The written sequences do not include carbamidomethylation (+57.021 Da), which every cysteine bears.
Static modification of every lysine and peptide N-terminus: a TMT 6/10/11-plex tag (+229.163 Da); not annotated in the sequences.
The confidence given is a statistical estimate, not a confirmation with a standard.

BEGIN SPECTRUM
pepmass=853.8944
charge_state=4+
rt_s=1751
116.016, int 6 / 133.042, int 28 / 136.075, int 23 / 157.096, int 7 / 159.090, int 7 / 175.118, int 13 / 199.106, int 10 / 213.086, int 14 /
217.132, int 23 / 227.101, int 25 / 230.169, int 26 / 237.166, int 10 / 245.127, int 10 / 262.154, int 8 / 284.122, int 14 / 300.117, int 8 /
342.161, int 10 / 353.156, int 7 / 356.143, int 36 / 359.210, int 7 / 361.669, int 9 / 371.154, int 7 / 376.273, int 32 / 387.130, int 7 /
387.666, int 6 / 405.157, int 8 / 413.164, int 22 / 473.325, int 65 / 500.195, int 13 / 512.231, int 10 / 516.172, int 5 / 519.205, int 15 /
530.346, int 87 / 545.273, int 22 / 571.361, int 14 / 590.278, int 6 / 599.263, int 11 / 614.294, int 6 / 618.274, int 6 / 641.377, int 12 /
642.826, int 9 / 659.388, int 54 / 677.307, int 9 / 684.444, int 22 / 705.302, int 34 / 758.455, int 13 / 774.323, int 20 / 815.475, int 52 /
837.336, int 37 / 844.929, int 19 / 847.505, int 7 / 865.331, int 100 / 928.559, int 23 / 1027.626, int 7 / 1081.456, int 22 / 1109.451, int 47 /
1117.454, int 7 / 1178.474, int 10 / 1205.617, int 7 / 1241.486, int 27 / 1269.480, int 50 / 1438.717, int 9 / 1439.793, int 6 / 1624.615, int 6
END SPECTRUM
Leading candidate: EGECCPFCPEEYVSPDAEVIGVEGPK
Match probability: 0.99
Molecular formula: C142[13C]8H228N32[15N]2O50S3 | Share of listed intensity explained: 82% | Bonds covered: 16 of 25 | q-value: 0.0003 | Measured neutral mass: 3411.548 Da
Fragment annotation: [(376.273, "y1"), (473.325, "y2"), (237.166, "y2^2"), (530.346, "y3"), (659.388, "y4"), (758.455, "y5"), (815.475, "y6"), (928.559, "y7"), (1027.626, "y8"), (1439.793, "y12"), (359.210, "b1"), (545.273, "b3"), (705.302, "b4"), (865.331, "b5"), (1109.451, "b7"), (1269.480, "b8"), (1624.615, "b11"), (641.377, "y4-H2O"), (677.307, "a4"), (837.336, "a5"), (1081.456, "a7"), (1241.486, "a8"), (157.096, "int GV"), (199.106, "int PE-CO"), (213.086, "int PD"), (217.132, "int PF-CO"), (227.101, "int PE"), (245.127, "int PF"), (284.122, "int PDA"), (300.117, "int SPD"), (356.143, "int PEE"), (371.154, "int SPDA"), (387.130, "int CPE"), (405.157, "int CPF"), (413.164, "int PDAE"), (512.231, "int PDAEV"), (516.172, "int CPEE"), (519.205, "int PEEY"), (618.274, "int PEEYV"), (133.042, "imm. C(cam)"), (136.075, "imm. Y"), (230.169, "whole tag")]

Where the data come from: Digestion was done with trypsin. Precursors were fragmented using HCD.